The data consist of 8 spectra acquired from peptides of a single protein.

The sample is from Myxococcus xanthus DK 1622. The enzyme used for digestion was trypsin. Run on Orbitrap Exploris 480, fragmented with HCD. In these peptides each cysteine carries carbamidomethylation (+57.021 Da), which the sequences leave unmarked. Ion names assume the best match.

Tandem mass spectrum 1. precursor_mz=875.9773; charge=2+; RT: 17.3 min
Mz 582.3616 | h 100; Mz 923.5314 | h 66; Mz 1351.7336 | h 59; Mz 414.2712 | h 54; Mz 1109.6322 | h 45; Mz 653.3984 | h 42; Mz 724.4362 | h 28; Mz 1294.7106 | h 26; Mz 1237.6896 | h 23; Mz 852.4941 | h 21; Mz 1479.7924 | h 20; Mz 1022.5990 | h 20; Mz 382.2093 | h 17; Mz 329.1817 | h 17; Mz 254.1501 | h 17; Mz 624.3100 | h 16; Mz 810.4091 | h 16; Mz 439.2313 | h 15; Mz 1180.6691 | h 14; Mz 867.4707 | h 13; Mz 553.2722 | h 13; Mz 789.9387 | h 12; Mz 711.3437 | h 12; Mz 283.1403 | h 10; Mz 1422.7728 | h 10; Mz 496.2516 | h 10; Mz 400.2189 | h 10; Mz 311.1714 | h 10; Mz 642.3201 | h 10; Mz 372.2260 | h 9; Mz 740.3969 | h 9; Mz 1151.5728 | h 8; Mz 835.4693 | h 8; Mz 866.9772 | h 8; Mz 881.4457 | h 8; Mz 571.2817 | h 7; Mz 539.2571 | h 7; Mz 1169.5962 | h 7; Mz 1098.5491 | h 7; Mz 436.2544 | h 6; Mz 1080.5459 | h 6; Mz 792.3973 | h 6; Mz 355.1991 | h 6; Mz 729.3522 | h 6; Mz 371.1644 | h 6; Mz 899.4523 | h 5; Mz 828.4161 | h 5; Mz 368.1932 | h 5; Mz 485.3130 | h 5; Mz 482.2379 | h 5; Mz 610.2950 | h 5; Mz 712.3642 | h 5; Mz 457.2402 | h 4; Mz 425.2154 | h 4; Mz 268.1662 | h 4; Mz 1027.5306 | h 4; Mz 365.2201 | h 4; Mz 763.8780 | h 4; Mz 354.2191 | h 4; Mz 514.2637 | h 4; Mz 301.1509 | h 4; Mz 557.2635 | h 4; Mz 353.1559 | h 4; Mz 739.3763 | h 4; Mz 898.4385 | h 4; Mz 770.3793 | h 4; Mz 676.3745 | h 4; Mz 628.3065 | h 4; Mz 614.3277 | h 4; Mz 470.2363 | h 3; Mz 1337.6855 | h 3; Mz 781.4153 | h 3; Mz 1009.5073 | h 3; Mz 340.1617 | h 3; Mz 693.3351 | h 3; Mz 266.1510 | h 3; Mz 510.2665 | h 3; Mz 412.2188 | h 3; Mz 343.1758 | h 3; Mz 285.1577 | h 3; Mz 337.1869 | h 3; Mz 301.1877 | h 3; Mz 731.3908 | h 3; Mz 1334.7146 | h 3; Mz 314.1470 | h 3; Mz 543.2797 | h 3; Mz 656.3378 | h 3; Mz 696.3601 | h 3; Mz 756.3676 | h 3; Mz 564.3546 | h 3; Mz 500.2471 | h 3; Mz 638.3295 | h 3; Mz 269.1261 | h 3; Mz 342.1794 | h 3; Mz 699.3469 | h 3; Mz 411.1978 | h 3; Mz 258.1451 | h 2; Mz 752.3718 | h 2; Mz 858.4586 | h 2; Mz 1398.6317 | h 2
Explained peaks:
m/z 414.2712: y4
m/z 485.3130: y5
m/z 582.3616: y6
m/z 653.3984: y7
m/z 724.4362: y8
m/z 852.4941: y9
m/z 923.5314: y10
m/z 1022.5990: y11
m/z 1109.6322: y12
m/z 1180.6691: y13
m/z 1237.6896: y14
m/z 1294.7106: y15
m/z 1351.7336: y16
m/z 676.3745: y16 2+
m/z 1422.7728: y17
m/z 1479.7924: y18
m/z 740.3969: y18 2+
m/z 789.9387: y19 2+
m/z 329.1817: b4
m/z 400.2189: b5
m/z 457.2402: b6
m/z 514.2637: b7
m/z 571.2817: b8
m/z 642.3201: b9
m/z 729.3522: b10
m/z 828.4161: b11
m/z 899.4523: b12
m/z 1098.5491: b14
m/z 1169.5962: b15
m/z 1337.6855: b17
m/z 835.4693: y9-NH3
m/z 1334.7146: y16-NH3
m/z 731.3908: y18-H2O 2+
m/z 781.4153: y19-NH3 2+
m/z 254.1501: b3-H2O
m/z 311.1714: b4-H2O
m/z 382.2093: b5-H2O
m/z 439.2313: b6-H2O
m/z 496.2516: b7-H2O
m/z 553.2722: b8-H2O
m/z 624.3100: b9-H2O
m/z 711.3437: b10-H2O
m/z 810.4091: b11-H2O
m/z 881.4457: b12-H2O
m/z 1009.5073: b13-H2O
m/z 1080.5459: b14-H2O
m/z 1151.5728: b15-H2O
m/z 301.1877: a4
m/z 372.2260: a5
m/z 614.3277: a9
m/z 866.9772: p-H2O 2+
m/z 867.4707: p-NH3 2+
m/z 258.1451: TVG internal
m/z 266.1510: PAP internal
m/z 268.1662: APV internal
m/z 285.1577: VGAG internal
m/z 337.1869: APAP internal
m/z 342.1794: AQAA internal
m/z 365.2201: PAPV internal
m/z 368.1932: QAAP internal
m/z 436.2544: PAPVA internal
Candidate: ATVGAGGGASVAQAAPAPVAK
ID confidence: 0.99

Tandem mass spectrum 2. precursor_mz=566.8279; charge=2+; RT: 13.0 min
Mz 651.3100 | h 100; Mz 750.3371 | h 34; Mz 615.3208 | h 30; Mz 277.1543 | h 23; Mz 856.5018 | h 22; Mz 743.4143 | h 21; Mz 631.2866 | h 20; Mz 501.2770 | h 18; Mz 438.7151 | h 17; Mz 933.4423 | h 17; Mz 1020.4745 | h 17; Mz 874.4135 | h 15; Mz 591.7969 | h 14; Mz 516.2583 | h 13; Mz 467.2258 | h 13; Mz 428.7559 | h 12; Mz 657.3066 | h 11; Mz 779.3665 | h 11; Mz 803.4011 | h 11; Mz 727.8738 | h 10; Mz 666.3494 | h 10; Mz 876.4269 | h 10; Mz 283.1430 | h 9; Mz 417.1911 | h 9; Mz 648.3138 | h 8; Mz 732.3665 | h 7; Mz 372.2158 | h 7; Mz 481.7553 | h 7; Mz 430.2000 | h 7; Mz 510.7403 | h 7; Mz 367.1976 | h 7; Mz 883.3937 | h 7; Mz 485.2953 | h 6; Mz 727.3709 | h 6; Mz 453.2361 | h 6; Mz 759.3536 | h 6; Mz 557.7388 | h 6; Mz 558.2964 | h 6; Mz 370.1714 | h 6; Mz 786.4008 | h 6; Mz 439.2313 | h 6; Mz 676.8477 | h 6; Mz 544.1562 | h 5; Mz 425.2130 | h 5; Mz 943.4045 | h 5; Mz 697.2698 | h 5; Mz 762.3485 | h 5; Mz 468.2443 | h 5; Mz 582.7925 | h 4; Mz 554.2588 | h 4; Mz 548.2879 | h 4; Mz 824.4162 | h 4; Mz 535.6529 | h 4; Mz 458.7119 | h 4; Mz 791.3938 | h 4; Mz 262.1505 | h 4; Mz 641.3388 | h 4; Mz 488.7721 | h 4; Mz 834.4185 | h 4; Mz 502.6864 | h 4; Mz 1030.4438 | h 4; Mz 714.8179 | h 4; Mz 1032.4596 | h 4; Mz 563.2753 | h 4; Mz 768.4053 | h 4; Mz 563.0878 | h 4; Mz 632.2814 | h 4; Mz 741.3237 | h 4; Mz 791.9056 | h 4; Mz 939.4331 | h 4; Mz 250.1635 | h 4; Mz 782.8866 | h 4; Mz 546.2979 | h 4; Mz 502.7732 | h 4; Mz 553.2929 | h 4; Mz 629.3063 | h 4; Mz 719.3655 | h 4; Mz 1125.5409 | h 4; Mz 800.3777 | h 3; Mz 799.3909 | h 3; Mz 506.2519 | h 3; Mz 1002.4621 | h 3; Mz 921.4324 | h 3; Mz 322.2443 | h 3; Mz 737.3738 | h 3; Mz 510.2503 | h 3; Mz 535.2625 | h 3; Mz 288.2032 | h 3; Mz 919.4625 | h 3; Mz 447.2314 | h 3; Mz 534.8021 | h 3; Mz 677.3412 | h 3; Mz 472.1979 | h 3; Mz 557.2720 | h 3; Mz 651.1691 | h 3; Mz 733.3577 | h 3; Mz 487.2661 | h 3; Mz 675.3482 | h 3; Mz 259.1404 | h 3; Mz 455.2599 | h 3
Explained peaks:
m/z 501.2770: y4
m/z 615.3208: y5
m/z 743.4143: y6
m/z 372.2158: y6 2+
m/z 856.5018: y7
m/z 428.7559: y7 2+
m/z 485.2953: y8 2+
m/z 277.1543: b2
m/z 259.1404: b2-H2O
Candidate: YLLKNPQTR
ID confidence: 0.98
Likely also present: LSGPQPEYSR (2+), giving y2 262.1505, y3 425.2130, y4 554.2588, y5 651.3100, y6 779.3665, y7 876.4269, y8 933.4423, y9 1020.4745

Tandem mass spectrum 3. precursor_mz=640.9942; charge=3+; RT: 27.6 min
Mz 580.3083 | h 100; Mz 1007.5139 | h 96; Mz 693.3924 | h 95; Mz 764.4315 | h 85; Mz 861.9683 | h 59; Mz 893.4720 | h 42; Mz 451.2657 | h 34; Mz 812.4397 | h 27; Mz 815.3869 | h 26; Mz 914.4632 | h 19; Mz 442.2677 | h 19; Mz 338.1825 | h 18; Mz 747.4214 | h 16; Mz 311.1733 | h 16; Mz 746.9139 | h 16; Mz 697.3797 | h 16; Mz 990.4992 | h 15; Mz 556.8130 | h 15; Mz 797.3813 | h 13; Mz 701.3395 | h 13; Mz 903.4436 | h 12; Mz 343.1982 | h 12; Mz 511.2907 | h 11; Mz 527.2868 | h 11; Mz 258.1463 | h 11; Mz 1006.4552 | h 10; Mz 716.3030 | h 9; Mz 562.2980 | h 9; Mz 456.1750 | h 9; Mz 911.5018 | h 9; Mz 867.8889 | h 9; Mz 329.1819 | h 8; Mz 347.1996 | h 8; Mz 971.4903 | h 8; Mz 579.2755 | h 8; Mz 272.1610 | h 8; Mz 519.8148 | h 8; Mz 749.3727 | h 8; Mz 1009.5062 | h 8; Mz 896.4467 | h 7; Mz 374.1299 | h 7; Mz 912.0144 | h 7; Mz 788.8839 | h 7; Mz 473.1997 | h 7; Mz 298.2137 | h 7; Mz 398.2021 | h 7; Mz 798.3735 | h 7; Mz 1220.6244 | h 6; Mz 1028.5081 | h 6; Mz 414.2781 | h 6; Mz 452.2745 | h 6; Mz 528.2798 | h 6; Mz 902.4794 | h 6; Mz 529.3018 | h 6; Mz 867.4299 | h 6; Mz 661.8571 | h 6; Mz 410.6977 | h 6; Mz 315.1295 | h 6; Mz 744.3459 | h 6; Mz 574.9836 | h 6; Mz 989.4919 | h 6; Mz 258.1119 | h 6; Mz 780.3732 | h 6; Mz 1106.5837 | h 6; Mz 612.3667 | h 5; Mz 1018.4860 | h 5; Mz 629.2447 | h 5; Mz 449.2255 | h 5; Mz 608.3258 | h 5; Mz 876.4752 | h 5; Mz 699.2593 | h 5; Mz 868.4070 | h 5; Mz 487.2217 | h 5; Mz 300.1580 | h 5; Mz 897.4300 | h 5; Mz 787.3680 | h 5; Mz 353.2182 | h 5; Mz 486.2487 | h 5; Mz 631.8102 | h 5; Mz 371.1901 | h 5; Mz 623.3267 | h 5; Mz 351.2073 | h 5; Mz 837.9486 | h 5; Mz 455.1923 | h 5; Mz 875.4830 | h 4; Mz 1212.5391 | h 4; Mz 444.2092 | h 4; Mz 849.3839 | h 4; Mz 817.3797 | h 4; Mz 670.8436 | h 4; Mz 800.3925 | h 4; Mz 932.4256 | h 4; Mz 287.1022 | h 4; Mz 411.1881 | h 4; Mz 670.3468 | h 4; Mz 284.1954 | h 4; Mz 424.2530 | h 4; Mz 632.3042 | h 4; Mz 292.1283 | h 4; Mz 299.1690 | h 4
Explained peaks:
m/z 338.1825: y2
m/z 451.2657: y3
m/z 580.3083: y4
m/z 693.3924: y5
m/z 347.1996: y5 2+
m/z 764.4315: y6
m/z 893.4720: y7
m/z 1007.5139: y8
m/z 1106.5837: y9
m/z 1220.6244: y10
m/z 258.1463: b3
m/z 329.1819: b4
m/z 442.2677: b5
m/z 529.3018: b6
m/z 701.3395: b8
m/z 815.3869: b9
m/z 914.4632: b10
m/z 1028.5081: b11
m/z 562.2980: y4-H2O
m/z 311.1733: b4-H2O
m/z 424.2530: b5-H2O
m/z 511.2907: b6-H2O
m/z 797.3813: b9-H2O
m/z 896.4467: b10-H2O
m/z 897.4300: b10-NH3
m/z 272.1610: SAL internal
m/z 315.1295: NEA internal
m/z 343.1982: ASAL internal
m/z 374.1299: SGDN internal
Candidate: VASALSGDNVNEAIELYR
ID confidence: 0.99

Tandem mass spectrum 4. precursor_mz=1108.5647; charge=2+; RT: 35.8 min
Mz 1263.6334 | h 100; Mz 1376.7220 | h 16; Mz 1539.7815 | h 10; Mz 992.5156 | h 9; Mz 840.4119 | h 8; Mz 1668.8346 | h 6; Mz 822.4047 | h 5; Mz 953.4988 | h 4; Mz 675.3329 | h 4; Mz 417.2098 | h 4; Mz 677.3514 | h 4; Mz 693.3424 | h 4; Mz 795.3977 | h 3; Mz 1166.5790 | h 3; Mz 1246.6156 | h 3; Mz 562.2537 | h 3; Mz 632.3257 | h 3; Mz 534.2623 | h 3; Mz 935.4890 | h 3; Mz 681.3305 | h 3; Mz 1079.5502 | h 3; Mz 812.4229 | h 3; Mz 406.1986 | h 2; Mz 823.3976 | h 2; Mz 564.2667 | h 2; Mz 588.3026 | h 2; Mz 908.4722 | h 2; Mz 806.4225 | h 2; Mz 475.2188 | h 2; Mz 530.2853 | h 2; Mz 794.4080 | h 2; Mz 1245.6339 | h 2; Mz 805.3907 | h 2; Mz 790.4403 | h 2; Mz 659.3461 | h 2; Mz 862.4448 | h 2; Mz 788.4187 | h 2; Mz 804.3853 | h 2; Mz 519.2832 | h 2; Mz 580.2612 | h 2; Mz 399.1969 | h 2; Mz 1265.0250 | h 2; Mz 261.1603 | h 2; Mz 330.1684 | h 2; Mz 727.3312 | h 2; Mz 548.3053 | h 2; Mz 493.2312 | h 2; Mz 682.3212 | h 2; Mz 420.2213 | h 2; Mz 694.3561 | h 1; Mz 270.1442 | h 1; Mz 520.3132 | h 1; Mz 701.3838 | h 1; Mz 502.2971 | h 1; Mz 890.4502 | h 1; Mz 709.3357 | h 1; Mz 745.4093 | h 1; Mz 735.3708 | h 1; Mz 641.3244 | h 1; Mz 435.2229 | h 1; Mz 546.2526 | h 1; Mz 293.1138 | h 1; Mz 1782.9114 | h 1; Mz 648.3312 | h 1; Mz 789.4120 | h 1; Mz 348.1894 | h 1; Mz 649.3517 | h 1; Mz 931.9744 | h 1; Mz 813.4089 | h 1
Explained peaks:
m/z 420.2213: y4
m/z 534.2623: y5
m/z 681.3305: y6
m/z 794.4080: y7
m/z 992.5156: y9
m/z 1079.5502: y10
m/z 1166.5790: y11
m/z 1263.6334: y12
m/z 632.3257: y12 2+
m/z 1376.7220: y13
m/z 1539.7815: y14
m/z 1668.8346: y15
m/z 261.1603: b2
m/z 348.1894: b3
m/z 435.2229: b4
m/z 548.3053: b5
m/z 677.3514: b6
m/z 840.4119: b7
m/z 953.4988: b8
m/z 1245.6339: y12-H2O
m/z 1246.6156: y12-NH3
m/z 417.2098: b4-H2O
m/z 659.3461: b6-H2O
m/z 822.4047: b7-H2O
m/z 935.4890: b8-H2O
m/z 520.3132: a5
m/z 649.3517: a6
m/z 812.4229: a7
m/z 293.1138: EY internal
m/z 330.1684: SLE internal
m/z 406.1986: LEY internal
m/z 493.2312: SLEY internal
m/z 519.2832: LEYL internal
Candidate: LFSSLEYLPSSPTLFNSGTR
ID confidence: 0.99

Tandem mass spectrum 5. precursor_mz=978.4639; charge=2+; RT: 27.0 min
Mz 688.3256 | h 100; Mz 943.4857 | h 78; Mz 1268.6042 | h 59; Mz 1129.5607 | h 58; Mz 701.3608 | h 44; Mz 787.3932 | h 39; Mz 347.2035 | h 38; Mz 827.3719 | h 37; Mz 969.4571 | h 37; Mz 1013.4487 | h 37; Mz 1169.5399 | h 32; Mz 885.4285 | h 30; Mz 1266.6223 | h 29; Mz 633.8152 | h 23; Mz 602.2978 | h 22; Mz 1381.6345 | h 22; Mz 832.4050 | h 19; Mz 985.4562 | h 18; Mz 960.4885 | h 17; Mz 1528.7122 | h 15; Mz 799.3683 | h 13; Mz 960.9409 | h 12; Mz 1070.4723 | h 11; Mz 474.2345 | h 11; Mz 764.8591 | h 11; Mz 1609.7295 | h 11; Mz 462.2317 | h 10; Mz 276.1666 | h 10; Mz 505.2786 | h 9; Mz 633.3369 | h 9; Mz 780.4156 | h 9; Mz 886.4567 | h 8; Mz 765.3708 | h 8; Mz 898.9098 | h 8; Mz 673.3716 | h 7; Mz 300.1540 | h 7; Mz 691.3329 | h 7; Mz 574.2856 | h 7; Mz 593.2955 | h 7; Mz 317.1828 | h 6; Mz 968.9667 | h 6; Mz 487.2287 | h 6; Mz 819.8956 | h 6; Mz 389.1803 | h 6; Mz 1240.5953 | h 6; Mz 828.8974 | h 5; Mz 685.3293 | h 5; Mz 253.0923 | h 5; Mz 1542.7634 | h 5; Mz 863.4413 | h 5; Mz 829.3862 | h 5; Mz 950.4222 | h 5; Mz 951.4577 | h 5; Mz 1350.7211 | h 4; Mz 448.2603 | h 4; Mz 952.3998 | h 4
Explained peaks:
m/z 347.2035: y3
m/z 462.2317: y4
m/z 688.3256: y6
m/z 787.3932: y7
m/z 886.4567: y8
m/z 943.4857: y9
m/z 1129.5607: y10
m/z 1266.6223: y11
m/z 633.8152: y11 2+
m/z 1381.6345: y12
m/z 691.3329: y12 2+
m/z 1528.7122: y13
m/z 764.8591: y13 2+
m/z 828.8974: y14 2+
m/z 885.4285: y15 2+
m/z 300.1540: b3
m/z 827.3719: b7
m/z 1013.4487: b8
m/z 1070.4723: b9
m/z 1169.5399: b10
m/z 1268.6042: b11
m/z 1609.7295: b14
m/z 819.8956: y14-H2O 2+
m/z 799.3683: a7
m/z 985.4562: a8
m/z 969.4571: p-H2O 2+
m/z 253.0923: DH internal
Candidate: GELQFDHWGVVPEDTAR
ID confidence: 0.99

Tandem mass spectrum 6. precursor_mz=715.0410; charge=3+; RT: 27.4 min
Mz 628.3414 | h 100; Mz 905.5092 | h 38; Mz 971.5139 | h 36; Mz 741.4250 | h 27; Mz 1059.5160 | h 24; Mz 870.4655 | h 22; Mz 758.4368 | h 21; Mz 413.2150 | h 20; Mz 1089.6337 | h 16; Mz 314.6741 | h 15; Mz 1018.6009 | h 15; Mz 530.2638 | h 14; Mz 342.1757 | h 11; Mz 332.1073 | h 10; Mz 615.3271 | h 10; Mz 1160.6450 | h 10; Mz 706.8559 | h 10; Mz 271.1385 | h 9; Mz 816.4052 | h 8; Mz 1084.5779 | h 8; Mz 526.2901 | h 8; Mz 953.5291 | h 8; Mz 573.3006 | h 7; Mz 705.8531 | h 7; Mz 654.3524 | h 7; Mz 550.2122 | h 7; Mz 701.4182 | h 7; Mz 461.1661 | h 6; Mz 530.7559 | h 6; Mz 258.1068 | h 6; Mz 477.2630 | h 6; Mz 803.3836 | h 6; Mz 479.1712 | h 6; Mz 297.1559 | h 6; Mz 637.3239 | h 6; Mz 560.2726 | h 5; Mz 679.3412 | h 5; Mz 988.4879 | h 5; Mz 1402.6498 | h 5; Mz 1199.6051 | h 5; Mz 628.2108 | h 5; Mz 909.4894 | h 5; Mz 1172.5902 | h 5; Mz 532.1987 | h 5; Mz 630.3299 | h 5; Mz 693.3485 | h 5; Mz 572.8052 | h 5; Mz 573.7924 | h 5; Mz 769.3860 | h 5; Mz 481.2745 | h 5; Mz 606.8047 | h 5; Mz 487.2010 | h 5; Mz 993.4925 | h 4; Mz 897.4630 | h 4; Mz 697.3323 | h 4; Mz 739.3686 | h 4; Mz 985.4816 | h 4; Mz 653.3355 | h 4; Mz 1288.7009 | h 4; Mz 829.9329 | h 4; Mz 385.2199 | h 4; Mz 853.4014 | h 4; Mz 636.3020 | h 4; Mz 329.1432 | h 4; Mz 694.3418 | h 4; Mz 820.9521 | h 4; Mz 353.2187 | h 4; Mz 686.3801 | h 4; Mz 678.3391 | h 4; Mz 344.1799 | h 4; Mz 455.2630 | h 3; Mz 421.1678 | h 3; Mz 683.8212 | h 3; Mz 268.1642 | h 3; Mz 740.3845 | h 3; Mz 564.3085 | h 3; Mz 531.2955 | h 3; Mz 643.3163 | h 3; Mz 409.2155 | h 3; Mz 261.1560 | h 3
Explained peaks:
m/z 531.2955: y4
m/z 628.3414: y5
m/z 314.6741: y5 2+
m/z 741.4250: y6
m/z 870.4655: y7
m/z 971.5139: y8
m/z 1199.6051: y10
m/z 573.3006: b5
m/z 630.3299: b6
m/z 1059.5160: b10
m/z 530.2638: b10 2+
m/z 1172.5902: b11
m/z 637.3239: b12 2+
m/z 385.2199: y3-NH3
m/z 477.2630: y8-H2O 2+
m/z 258.1068: AEG internal
m/z 344.1799: ITE internal
Candidate: IKMAEGSVQDITELPENLR
ID confidence: 0.99

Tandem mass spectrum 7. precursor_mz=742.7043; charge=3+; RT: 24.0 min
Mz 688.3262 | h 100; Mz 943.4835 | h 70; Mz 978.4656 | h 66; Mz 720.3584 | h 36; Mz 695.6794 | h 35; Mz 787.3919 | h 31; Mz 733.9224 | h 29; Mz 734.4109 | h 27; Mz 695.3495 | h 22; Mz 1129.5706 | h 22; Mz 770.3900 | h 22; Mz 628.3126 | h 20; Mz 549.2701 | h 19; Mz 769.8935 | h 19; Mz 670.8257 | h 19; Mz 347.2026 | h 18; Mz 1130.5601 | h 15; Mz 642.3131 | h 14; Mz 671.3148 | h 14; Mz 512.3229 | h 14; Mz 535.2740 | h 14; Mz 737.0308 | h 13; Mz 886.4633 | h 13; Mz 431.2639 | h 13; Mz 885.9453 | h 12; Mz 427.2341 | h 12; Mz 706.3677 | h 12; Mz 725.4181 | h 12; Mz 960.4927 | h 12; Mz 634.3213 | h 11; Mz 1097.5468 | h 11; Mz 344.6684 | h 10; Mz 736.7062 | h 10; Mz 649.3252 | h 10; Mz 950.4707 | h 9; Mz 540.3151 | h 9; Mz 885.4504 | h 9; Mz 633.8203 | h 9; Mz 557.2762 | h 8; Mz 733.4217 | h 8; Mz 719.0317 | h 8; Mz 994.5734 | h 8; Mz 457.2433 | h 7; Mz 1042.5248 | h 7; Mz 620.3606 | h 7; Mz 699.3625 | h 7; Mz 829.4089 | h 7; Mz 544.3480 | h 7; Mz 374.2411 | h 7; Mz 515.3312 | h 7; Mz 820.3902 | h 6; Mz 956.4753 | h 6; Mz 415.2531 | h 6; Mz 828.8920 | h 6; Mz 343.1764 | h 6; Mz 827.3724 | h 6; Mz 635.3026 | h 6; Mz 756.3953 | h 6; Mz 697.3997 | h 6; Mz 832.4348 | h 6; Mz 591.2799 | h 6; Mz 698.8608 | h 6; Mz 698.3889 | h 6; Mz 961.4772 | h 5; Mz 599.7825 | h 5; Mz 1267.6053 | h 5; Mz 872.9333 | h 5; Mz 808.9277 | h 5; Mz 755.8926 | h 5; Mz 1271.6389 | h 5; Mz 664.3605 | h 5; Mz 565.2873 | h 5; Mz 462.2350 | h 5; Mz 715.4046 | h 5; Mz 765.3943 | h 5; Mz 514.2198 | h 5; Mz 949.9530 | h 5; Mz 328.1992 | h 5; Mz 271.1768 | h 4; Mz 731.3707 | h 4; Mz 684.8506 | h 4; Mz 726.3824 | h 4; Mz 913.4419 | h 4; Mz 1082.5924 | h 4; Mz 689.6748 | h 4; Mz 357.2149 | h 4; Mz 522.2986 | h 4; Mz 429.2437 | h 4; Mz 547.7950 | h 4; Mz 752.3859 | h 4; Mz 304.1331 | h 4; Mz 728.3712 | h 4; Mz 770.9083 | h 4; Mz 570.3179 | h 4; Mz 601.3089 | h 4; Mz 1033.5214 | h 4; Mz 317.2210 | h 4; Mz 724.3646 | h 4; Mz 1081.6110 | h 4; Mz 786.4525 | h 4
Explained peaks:
m/z 347.2026: y3
m/z 462.2350: y4
m/z 591.2799: y5
m/z 688.3262: y6
m/z 344.6684: y6 2+
m/z 787.3919: y7
m/z 886.4633: y8
m/z 943.4835: y9
m/z 1129.5706: y10
m/z 565.2873: y10 2+
m/z 633.8203: y11 2+
m/z 828.8920: y14 2+
m/z 885.4504: y15 2+
m/z 949.9530: y16 2+
m/z 978.4656: y17 2+
m/z 1042.5248: y18 2+
m/z 695.3495: y18 3+
m/z 271.1768: b3
m/z 328.1992: b4
m/z 457.2433: b5
m/z 570.3179: b6
m/z 698.3889: b7
m/z 960.4927: b9
m/z 1097.5468: b10
m/z 549.2701: b10 2+
m/z 642.3131: b11 2+
m/z 670.8257: b12 2+
m/z 720.3584: b13 2+
m/z 769.8935: b14 2+
m/z 820.3902: y14-NH3 2+
m/z 1033.5214: y18-H2O 2+
m/z 429.2437: a5
m/z 736.7062: p-H2O 3+
m/z 737.0308: p-NH3 3+
m/z 343.1764: WGV internal
m/z 514.2198: PEDTA internal
m/z 634.3213: y11 2+ isotope
m/z 695.6794: y18 3+ isotope
m/z 770.3900: b14 2+ isotope
m/z 885.9453: y15 2+ isotope
Candidate: AAKGELQFDHWGVVPEDTAR
ID confidence: 0.99

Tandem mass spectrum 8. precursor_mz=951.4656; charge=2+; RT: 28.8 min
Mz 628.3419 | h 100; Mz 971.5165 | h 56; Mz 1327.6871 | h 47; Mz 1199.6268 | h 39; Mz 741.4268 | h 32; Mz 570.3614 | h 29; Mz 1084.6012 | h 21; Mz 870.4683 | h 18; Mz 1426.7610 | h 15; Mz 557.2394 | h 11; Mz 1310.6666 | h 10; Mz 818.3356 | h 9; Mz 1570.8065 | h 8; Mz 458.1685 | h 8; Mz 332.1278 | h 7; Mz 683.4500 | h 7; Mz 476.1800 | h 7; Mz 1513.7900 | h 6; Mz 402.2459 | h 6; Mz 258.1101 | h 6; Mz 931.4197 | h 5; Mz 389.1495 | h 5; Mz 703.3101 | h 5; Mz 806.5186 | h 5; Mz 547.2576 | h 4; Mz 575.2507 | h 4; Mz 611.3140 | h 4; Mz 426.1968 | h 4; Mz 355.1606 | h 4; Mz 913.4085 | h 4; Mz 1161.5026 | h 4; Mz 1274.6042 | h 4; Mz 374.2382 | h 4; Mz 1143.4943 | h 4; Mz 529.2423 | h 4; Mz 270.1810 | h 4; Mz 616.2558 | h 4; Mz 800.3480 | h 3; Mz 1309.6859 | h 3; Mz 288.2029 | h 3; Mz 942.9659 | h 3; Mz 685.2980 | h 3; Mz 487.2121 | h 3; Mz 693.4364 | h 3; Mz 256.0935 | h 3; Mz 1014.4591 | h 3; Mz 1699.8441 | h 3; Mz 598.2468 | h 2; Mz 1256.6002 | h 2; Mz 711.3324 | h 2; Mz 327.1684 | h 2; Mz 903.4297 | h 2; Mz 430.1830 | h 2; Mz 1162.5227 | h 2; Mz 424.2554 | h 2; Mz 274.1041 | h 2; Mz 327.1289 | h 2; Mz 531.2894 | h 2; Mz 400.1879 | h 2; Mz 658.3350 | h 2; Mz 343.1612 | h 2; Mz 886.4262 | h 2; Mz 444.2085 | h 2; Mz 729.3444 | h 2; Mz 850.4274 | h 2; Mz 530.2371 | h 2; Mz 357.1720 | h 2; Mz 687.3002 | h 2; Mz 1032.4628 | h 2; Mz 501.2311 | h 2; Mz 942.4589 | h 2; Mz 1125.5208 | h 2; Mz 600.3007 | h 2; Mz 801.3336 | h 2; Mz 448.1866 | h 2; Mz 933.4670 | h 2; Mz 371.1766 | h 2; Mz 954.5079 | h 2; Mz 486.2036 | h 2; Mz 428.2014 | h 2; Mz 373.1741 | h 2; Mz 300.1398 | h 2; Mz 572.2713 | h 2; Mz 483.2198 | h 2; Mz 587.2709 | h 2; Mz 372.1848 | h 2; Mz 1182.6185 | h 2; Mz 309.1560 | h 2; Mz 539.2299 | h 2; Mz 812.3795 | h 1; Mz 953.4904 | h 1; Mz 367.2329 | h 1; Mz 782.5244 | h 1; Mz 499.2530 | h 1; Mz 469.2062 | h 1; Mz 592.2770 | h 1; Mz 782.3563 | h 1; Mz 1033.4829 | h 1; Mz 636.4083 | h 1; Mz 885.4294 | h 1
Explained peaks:
m/z 288.2029: y2
m/z 402.2459: y3
m/z 531.2894: y4
m/z 628.3419: y5
m/z 741.4268: y6
m/z 870.4683: y7
m/z 971.5165: y8
m/z 1084.6012: y9
m/z 1199.6268: y10
m/z 1327.6871: y11
m/z 1426.7610: y12
m/z 1513.7900: y13
m/z 1570.8065: y14
m/z 1699.8441: y15
m/z 850.4274: y15 2+
m/z 332.1278: b3
m/z 389.1495: b4
m/z 476.1800: b5
m/z 575.2507: b6
m/z 703.3101: b7
m/z 818.3356: b8
m/z 931.4197: b9
m/z 1032.4628: b10
m/z 1161.5026: b11
m/z 1274.6042: b12
m/z 611.3140: y5-NH3
m/z 1309.6859: y11-H2O
m/z 1310.6666: y11-NH3
m/z 458.1685: b5-H2O
m/z 557.2394: b6-H2O
m/z 685.2980: b7-H2O
m/z 913.4085: b9-H2O
m/z 1014.4591: b10-H2O
m/z 1143.4943: b11-H2O
m/z 448.1866: a5
m/z 547.2576: a6
m/z 903.4297: a9
m/z 942.4589: p-H2O 2+
m/z 256.0935: EGS-H2O internal
m/z 258.1101: AEG internal
m/z 274.1041: EGS internal
m/z 343.1612: VQD internal
m/z 373.1741: EGSV internal
m/z 942.9659: p-H2O 2+ isotope
Candidate: MAEGSVQDITELPENLR
ID confidence: 0.99

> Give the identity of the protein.
Ribonucleoside-diphosphate reductase (MXAN_5057, Q1D2B1).

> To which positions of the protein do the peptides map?
YLLKNPQTR (148-156), VASALSGDNVNEAIELYR (169-186), LFSSLEYLPSSPTLFNSGTR (187-206), AAKGELQFDHWGVVPEDTAR (556-575), GELQFDHWGVVPEDTAR (559-575), IKMAEGSVQDITELPENLR (654-672), MAEGSVQDITELPENLR (656-672), ATVGAGGGASVAQAAPAPVAK (744-764).

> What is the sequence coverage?
14% of the sequence (107 out of 785 residues).